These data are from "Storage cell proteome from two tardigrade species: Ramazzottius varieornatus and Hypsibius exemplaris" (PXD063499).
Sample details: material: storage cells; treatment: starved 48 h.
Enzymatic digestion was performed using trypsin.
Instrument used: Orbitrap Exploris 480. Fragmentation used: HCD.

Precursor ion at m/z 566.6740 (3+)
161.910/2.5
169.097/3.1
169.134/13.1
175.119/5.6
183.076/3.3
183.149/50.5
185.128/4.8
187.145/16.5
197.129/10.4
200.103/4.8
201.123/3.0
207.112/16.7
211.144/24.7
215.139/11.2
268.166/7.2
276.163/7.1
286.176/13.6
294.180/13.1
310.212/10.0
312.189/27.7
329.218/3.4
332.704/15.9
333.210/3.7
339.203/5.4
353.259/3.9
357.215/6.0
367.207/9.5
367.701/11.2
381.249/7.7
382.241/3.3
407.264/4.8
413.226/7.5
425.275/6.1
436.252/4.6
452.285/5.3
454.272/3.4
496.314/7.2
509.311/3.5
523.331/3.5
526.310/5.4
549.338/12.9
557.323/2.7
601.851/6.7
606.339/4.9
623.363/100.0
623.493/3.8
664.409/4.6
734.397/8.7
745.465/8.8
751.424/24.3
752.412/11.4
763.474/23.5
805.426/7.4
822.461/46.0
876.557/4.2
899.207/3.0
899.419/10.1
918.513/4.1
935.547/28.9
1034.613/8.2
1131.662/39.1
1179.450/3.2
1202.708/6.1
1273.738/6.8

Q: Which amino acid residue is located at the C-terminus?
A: That is arginine (R).

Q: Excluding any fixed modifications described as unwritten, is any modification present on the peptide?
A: No, none.

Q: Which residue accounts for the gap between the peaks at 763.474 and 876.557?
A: Delta = 113.083; match: leucine or isoleucine (L/I) (residue mass 113.084).

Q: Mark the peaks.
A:
y(1) +R: 175.119
y(3) +HT: 413.226
y(4) +I: 526.310
y(5) +P: 623.363
y(6) +Q: 751.424
y(7) +A: 822.461
y(8) +L: 935.547
y(9) +V: 1034.613
y(10) +P: 1131.662
y(11) +A: 1202.708
y(11)(2+): 601.851
y(12) +A: 1273.738
b(2) +PL: 211.144
b(3) +T: 312.189
b(4) +I: 425.275
b(5) +A: 496.314
b(7) +AP: 664.409
b(8) +V: 763.474
b(9) +L: 876.557
y(5)-NH3: 606.339
y(6)-NH3: 734.397
y(6)-H2O(2+): 367.207
y(6)-NH3(2+): 367.701
y(7)-NH3: 805.426
y(8)-NH3: 918.513
b(3)-H2O: 294.180
b(4)-H2O: 407.264
b(6)-H2O: 549.338
b(8)-H2O: 745.465
a(2): 183.149
AP internal: 169.097
PV-CO internal: 169.134
IA internal: 185.128
LT-CO internal: 187.145
PV internal: 197.129
AQ internal: 200.103
LT internal: 215.139
APV internal: 268.166
TIA internal: 286.176
PVL internal: 310.212
QPI internal: 339.203
TIAA internal: 357.215
APVL internal: 381.249
PVLAQ internal: 509.311

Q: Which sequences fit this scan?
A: PLTIAAPVLAQPIHTR - 99%

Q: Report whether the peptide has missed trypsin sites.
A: None were missed.